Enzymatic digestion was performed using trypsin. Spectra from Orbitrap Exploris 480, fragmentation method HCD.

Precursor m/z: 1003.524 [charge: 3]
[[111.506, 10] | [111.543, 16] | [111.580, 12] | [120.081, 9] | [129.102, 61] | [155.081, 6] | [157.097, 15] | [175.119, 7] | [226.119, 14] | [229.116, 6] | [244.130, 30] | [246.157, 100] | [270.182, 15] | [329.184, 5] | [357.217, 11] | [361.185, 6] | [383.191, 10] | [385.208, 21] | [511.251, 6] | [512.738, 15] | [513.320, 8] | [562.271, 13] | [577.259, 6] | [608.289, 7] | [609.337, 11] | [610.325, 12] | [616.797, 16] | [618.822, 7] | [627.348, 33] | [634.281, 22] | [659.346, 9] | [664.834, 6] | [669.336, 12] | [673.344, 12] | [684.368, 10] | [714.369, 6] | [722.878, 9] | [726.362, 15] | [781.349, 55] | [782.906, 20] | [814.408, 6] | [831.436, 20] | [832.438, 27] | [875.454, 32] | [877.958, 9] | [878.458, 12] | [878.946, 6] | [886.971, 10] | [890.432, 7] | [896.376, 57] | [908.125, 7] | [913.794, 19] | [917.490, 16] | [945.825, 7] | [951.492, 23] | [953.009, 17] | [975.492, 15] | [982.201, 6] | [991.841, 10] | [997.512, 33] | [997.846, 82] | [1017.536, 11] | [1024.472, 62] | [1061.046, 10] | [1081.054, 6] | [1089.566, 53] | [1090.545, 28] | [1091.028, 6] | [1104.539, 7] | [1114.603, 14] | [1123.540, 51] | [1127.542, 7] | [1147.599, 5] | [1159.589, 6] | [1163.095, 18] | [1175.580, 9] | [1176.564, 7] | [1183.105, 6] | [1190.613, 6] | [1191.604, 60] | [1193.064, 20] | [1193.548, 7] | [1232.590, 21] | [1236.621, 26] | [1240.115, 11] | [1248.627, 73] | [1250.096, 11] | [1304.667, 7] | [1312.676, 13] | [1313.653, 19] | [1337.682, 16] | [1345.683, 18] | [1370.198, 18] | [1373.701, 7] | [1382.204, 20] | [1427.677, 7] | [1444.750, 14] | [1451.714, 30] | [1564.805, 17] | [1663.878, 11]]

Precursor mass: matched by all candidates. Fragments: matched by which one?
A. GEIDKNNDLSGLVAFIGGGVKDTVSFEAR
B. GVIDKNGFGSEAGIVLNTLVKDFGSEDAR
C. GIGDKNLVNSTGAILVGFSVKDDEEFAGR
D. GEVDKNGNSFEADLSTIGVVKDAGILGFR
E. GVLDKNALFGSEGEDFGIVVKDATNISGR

GVIDKNGFGSEAGIVLNTLVKDFGSEDAR, listed as B.

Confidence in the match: very strong, 99%
Peak annotations: 120.081 = immonium F, 129.102 = a2, 157.097 = b2, 175.119 = y1, 244.130 = internal-DK, 246.157 = y2, 270.182 = b3, 329.184 = internal-LNT, 357.217 = a4, 361.185 = y3, 385.208 = b4, 512.738 = y9^2, 562.271 = y10^2, 577.259 = y5, 608.289 = b13-17^2, 609.337 = b6-18, 610.325 = b6-17, 616.797 = b13^2, 618.822 = y11^2, 627.348 = b6, 634.281 = y6, 664.834 = b14-17^2, 669.336 = y12^2, 673.344 = b14^2, 684.368 = b7, 714.369 = b15-17^2, 722.878 = b15^2, 726.362 = y13^2, 781.349 = y7, 782.906 = y14^2, 814.408 = b8-17, 831.436 = b8, 832.438 = y15^2, 877.958 = b18-18^2, 878.458 = b18-17^2, 886.971 = b18^2, 896.376 = y8, 913.794 = y26^3, 917.490 = y17^2, 951.492 = y27^3, 953.009 = y18^2, 975.492 = b10, 997.512 = p-18^3, 997.846 = p-17^3, 1017.536 = y19^2, 1024.472 = y9, 1061.046 = y20^2, 1081.054 = y21-17^2, 1089.566 = y21^2, 1104.539 = b11, 1114.603 = b22^2, 1123.540 = y10, 1163.095 = y22^2, 1175.580 = b12, 1183.105 = y23-17^2, 1191.604 = y23^2, 1232.590 = b13, 1236.621 = y11, 1240.115 = y24-17^2, 1248.627 = y24^2, 1312.676 = y25^2, 1337.682 = y12, 1345.683 = b14, 1370.198 = y26^2, 1373.701 = b27-17^2, 1382.204 = b27^2, 1444.750 = b15, 1451.714 = y13, 1564.805 = y14, 1663.878 = y15